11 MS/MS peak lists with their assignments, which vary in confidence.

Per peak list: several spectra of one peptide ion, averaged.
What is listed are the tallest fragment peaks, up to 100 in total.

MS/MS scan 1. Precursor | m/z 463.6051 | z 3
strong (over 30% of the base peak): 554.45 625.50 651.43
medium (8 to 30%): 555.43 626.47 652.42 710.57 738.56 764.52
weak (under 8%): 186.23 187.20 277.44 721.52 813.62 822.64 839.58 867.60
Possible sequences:
  RAVLNAIEYIAR (prob. 90%)
Calculated mass: 1387.7936 Da
Interpreted peaks: y5 = 651.43 | y6 = 764.52 | b5 = 554.45 | b6 = 625.50 | b7 = 738.56 | b8 = 867.60 | b7-NH3 = 721.52 | a7 = 710.57 | a8 = 839.58 | b5 isotope = 555.43 | b6 isotope = 626.47 | y5 isotope = 652.42

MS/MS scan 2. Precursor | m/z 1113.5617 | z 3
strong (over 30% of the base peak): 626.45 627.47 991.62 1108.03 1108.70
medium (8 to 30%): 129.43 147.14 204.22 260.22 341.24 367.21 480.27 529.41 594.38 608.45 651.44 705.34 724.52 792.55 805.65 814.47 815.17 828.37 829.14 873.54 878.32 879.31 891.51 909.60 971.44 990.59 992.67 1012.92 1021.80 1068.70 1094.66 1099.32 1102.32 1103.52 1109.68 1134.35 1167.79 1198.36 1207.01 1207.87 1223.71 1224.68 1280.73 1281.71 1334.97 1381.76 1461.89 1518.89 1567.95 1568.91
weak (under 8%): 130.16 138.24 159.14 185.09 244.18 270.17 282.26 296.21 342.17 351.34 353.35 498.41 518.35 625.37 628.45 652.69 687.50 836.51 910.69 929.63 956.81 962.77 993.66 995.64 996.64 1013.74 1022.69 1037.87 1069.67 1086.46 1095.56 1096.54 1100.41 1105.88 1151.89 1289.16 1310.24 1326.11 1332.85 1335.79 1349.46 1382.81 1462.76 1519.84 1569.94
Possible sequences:
  QVAAGGTHSVVLTQEGHVWTWGQPWPPGDIK (prob. 90%)
Calculated mass: 3337.6632 Da
Interpreted peaks: y1 = 147.14 | y2 = 260.22 | y5 = 529.41 | y6 = 626.45 | y8 = 909.60 | y10 = 1094.66 | y11 = 1280.73 | y12 = 1381.76 | y13 = 1567.95 | y17^2+ = 995.64 | y23^3+ = 873.54 | b22^2+ = 1151.89 | y1-NH3 = 130.16 | y6-H2O = 608.45 | b3-NH3 = 282.26 | b4-NH3 = 353.35 | b8-NH3 = 705.34 | b14-NH3 = 1332.85 | b10-NH3 or y8-H2O = 891.51 | b11-NH3 or y27^3+ = 990.59 | precursor-H2O^3+ = 1108.03 | imm(W) = 159.14 | y6 isotope = 627.47 | y8 isotope = 910.69 | y10 isotope = 1095.56 | y11 isotope = 1281.71 | y12 isotope = 1382.81 | y13 isotope = 1568.91

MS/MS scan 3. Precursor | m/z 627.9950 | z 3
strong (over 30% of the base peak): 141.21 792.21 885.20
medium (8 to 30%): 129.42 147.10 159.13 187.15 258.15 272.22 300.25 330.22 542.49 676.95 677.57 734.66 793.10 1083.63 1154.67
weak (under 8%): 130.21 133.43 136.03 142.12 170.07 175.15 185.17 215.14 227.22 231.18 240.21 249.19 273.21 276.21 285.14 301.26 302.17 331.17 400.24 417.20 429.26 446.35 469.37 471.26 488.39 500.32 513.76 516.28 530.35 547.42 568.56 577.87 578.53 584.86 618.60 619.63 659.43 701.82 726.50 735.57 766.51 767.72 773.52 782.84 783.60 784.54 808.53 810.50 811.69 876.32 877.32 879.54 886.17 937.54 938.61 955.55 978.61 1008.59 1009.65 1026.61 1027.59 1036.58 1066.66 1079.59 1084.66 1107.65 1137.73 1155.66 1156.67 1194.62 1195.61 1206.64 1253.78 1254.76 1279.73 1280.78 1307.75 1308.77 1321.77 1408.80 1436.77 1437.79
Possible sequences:
  LWDDVVAGPRPETGLEK (prob. 99%)
Calculated mass: 1880.9632 Da
Interpreted peaks: y1 = 147.10 | y2 = 276.21 | y4 = 446.35 | y5 = 547.42 | y7 = 773.52 | y9 = 1026.61 | y10 = 1083.63 | y10^2+ = 542.49 | y11 = 1154.67 | y11^2+ = 577.87 | y12 = 1253.78 | y13^2+ = 676.95 | y14^2+ = 734.66 | y15^2+ = 792.21 | y16^2+ = 885.20 | b2 = 300.25 | b11 = 1206.64 | b13 = 1436.77 | y2-H2O = 258.15 | y9-H2O = 1008.59 | a2 = 272.22 | imm(W) = 159.13 | y9-H2O isotope = 1009.65 | y9 isotope = 1027.59 | y10 isotope = 1084.66 | y11 isotope = 1155.66 | y12 isotope = 1254.76 | b13 isotope = 1437.79

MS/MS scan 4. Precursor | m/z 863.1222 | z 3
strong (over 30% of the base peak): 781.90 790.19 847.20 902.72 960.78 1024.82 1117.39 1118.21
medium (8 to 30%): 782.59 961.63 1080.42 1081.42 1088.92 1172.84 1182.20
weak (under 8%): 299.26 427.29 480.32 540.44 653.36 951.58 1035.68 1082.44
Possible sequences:
  LLQGQQVQNPQGGMVLNQRPPER (prob. 90%)
Calculated mass: 2586.3449 Da
Interpreted peaks: y6 = 782.59 | y15^2+ = 847.20 | y17^2+ = 960.78 | y18^2+ = 1024.82 | y19^2+ = 1088.92 | y20^2+ = 1117.39 | b5 = 540.44 | y4-H2O = 480.32 | y17-H2O^2+ = 951.58 | y19-NH3^2+ = 1080.42 | y14^2+ or b15^2+ = 790.19

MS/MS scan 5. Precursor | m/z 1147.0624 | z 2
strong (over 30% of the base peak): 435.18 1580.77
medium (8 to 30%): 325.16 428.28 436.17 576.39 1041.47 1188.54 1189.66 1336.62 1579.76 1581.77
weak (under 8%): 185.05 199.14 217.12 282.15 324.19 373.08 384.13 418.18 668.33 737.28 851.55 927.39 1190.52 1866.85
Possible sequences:
  NLLSPSTPFFFN[Deamidated]TLYDPYR (prob. 70%)
  N[Deamidated]LLSPSTPFFFNTLYDPYR (prob. 20%)
Positional isomers that this scan does not fully resolve.
Interpreted peaks (best match): y3 = 435.18 | y7 = 927.39 | y10 = 1336.62 | y12 = 1580.77 | b4 = 428.28 | y3-NH3 = 418.18 | b3-NH3 = 324.19 | y3 isotope = 436.17 | y12 isotope = 1581.77

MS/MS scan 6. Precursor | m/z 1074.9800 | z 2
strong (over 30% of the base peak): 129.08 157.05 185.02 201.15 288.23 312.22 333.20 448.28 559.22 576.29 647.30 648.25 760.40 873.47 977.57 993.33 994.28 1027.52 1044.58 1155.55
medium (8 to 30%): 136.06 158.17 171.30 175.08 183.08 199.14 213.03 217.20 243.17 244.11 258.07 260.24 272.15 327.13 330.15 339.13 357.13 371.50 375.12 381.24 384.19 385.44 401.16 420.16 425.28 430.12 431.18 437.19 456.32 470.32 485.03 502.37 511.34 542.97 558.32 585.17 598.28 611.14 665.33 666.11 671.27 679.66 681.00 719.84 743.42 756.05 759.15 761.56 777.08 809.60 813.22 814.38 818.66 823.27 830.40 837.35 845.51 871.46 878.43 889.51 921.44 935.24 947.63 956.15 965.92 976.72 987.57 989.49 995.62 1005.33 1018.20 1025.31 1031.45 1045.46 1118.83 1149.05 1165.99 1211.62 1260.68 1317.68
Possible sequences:
  LSEASDGDGGSEGNLLAQDGEK (prob. 99%)
Calculated mass: 2147.9455 Da
Interpreted peaks: y3 = 333.20 | y4 = 448.28 | y5 = 576.29 | y6 = 647.30 | y7 = 760.40 | y8 = 873.47 | y9 = 987.57 | y10 = 1044.58 | y12 = 1260.68 | y13 = 1317.68 | b2 = 201.15 | b3 = 330.15 | b4 = 401.16 | b10 = 889.51 | y1-H2O = 129.08 | y5-NH3 = 559.22 | y7-NH3 = 743.42 | y10-NH3 = 1027.52 | b2-H2O = 183.08 | b3-H2O = 312.22 | b5-H2O = 470.32 | b6-H2O = 585.17 | y6 isotope = 648.25 | y7 isotope = 761.56

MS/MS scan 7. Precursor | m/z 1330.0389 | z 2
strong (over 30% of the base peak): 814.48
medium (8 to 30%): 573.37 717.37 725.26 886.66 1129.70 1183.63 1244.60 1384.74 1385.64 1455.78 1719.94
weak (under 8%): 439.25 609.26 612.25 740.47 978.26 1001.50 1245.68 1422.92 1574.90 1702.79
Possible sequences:
  M[Oxidation]YQGEGAGM[Oxidation]GAAAGMDEDAPSGGSGAGPK (prob. 65%)
  MYQGEGAGM[Oxidation]GAAAGM[Oxidation]DEDAPSGGSGAGPK (prob. 15%)
  M[Oxidation]YQGEGAGMGAAAGM[Oxidation]DEDAPSGGSGAGPK (prob. 10%)
Positional isomers that this scan does not fully resolve.
Interpreted peaks (best match): y7 = 573.37 | y9 = 717.37 | y10 = 814.48 | y13 = 1129.70 | y14 = 1244.60 | y18 = 1574.90 | y20 = 1702.79 | b3 = 439.25 | y8-H2O = 612.25 | a7 = 725.26 | y14 isotope = 1245.68

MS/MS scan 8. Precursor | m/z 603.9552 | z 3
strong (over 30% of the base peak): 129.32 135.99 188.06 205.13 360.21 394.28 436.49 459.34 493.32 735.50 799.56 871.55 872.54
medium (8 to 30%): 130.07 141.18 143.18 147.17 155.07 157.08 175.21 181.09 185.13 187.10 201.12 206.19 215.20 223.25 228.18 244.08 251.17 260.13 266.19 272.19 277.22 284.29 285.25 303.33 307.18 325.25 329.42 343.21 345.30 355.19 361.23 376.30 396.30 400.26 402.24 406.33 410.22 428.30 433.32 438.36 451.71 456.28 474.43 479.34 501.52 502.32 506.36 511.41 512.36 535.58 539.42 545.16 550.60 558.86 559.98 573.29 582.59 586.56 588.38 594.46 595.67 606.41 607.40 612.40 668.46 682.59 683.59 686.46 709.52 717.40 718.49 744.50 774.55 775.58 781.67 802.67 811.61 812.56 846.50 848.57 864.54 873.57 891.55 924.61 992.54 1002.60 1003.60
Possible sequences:
  LHTNYGLM[Oxidation]EELVSC[Carbamidomethyl]K (prob. 99%)
Calculated mass: 1808.8437 Da
Interpreted peaks: y1 = 147.17 | y2 = 307.18 | y3 = 394.28 | y4 = 493.32 | y5 = 606.41 | y6 = 735.50 | y7 = 864.54 | y8^2+ = 506.36 | b2 = 251.17 | b6 = 686.46 | b7 = 799.56 | b7^2+ = 400.26 | y3-H2O = 376.30 | y5-H2O = 588.38 | b5-NH3 = 612.40 | b6-H2O = 668.46 | a2 = 223.25 | imm(Y) = 135.99 | y5 isotope = 607.40

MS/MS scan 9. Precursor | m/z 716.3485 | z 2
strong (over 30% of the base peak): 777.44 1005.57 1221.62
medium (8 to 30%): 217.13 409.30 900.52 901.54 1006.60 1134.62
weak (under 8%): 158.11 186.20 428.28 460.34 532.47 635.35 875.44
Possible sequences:
  PISELDLSNC[Carbamidomethyl]QR (prob. 90%)
Calculated mass: 1430.6824 Da
Interpreted peaks: y6 = 777.44 | y8 = 1005.57 | y9 = 1134.62 | y10 = 1221.62 | y1-NH3 = 158.11 | y7-NH3 = 875.44 | b4-H2O = 409.30 | y8 isotope = 1006.60

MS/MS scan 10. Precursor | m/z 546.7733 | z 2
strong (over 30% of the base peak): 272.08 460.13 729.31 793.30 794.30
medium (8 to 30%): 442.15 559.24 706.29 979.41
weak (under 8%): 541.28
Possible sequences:
  LWSM[Oxidation]VPTDK (prob. 99%)
Calculated mass: 1091.5321 Da
Interpreted peaks: y4 = 460.13 | y5 = 559.24 | y6 = 706.29 | y7 = 793.30 | y8 = 979.41 | y4-H2O = 442.15 | y5-H2O = 541.28 | a2 = 272.08 | y7 isotope = 794.30

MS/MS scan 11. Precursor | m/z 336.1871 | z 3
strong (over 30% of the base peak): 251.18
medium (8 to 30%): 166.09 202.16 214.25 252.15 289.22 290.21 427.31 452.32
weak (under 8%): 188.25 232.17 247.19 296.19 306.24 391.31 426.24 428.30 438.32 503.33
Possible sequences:
  LHGFTYLR (prob. 60%)
Interpreted peaks: b2 = 251.18

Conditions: organism=Zea mays. Fragmentation by HCD. Fragment masses are of low resolution, good to about 0.5 m/z.